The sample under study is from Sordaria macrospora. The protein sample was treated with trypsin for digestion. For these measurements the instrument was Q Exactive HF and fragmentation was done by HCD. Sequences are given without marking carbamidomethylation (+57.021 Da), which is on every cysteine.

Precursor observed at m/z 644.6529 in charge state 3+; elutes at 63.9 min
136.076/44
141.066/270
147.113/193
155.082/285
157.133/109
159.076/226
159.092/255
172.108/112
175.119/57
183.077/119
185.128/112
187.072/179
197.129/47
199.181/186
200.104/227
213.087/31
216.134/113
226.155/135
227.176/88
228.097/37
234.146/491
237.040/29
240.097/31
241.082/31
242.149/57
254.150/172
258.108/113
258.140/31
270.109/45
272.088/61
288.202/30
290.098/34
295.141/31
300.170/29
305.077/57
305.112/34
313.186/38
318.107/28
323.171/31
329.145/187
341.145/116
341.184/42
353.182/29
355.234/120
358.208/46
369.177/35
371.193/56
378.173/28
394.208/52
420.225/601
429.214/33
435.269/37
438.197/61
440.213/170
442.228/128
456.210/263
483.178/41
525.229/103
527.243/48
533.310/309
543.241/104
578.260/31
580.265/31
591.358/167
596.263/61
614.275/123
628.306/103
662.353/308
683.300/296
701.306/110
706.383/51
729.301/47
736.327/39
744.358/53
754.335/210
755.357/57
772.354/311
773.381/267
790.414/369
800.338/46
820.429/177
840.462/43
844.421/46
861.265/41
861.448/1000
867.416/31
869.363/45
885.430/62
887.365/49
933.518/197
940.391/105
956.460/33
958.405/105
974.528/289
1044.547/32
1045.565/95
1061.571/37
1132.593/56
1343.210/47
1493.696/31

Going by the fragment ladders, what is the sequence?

Precursor neutral mass is 1930.937 Da (m/z 644.6529, charge state 3+).

With water plus a proton (19.018) as the starting point, the y ladder from the C-terminus reads:
y1 147.113: +128.095 = K
y2 234.146: +87.033 = S
y3 420.225: +186.079 = W
y4 533.310: +113.085 = L/I
y5 662.353: +129.043 = E
y6 790.414: +128.061 = Q
y7 861.448: +71.034 = A
y8 974.528: +113.080 = L/I
y9 1045.565: +71.037 = A
y10 1132.593: +87.028 = S
Whole peptide (MH+) minus the last y ion: 799.35 = unidentified residues

Take a proton (1.007) as the start and read the b series from the N-terminus:
b(n) 187.072: +186.065 = a gap (could be W, or A + D, or E + G, in either order)
b(n) 341.145: +154.073 = a gap (could be G + P, in either order)
b(n) 440.213: +99.068 = V
b(n) 527.243: +87.030 = S
b(n) 729.301: +202.058 = a gap (could be A + M, or D + S, in either order)
b(n) 800.338: +71.037 = A
b(n) 887.365: +87.027 = S
b(n) 958.405: +71.040 = A

That gives [186.065][154.073]VS[202.058]ASALAQELWSK; these steps do not settle the rest. L = Leu or Ile.

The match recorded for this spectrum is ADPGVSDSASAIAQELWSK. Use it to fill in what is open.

186.065: AD, 186.064 by calculation
154.073: PG, 154.074 by calculation
202.058: DS, 202.059 by calculation
Whole peptide: calculated 1930.927 Da, measured 1930.937.

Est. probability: 0.98
Fragment assignments: 147.113 -> y1, 155.082 -> PG internal, 157.133 -> AI-CO internal, 159.076 -> a2, 159.092 -> imm W, 172.108 -> AQ-CO internal, 185.128 -> AI internal, 187.072 -> b2, 200.104 -> AQ internal, 213.087 -> DP internal, 216.134 -> y2-H2O, 234.146 -> y2, 240.097 -> QE-H2O internal, 254.150 -> PGV internal, 258.108 -> QE internal, 270.109 -> DPG internal, 272.088 -> SDS-H2O internal, 290.098 -> SDS internal, 300.170 -> LW internal, 313.186 -> IAQ internal, 323.171 -> y5-NH3(2+), 329.145 -> AQE internal, 341.145 -> b4, 341.184 -> PGVS internal, 353.182 -> QEL-H2O internal, 369.177 -> DPGV internal, 371.193 -> QEL internal, 420.225 -> y3, 429.214 -> ELW internal, 440.213 -> b5, 442.228 -> IAQE internal, 456.210 -> PGVSD internal, 527.243 -> b6, 533.310 -> y4, 543.241 -> PGVSDS internal, 662.353 -> y5, 701.306 -> a8, 729.301 -> b8, 773.381 -> y6-NH3, 790.414 -> y6, 800.338 -> b9, 844.421 -> y7-NH3, 861.448 -> y7, 869.363 -> b10-H2O, 887.365 -> b10, 940.391 -> b11-H2O, 958.405 -> b11, 974.528 -> y8, 1045.565 -> y9, 1132.593 -> y10